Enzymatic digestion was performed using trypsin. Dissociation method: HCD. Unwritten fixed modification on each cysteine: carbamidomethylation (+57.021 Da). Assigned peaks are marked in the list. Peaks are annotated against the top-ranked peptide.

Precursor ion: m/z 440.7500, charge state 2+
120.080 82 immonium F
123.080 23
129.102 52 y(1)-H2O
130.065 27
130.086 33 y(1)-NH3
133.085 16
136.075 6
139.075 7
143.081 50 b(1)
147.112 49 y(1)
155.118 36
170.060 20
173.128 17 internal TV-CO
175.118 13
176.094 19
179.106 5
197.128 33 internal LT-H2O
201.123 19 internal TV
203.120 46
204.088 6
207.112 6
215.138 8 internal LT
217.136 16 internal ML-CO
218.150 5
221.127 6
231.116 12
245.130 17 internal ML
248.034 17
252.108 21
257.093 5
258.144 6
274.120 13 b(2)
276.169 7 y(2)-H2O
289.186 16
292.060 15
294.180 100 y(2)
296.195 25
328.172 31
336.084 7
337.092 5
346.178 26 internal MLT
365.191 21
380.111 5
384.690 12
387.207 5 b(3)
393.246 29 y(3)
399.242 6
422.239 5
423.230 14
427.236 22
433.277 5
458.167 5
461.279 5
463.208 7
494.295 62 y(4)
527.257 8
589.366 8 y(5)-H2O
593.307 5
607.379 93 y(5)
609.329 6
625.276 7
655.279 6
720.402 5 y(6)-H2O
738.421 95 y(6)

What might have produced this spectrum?
(+43.01)-VMLTVFK
How sure: almost certain

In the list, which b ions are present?
b1, b2 and b3.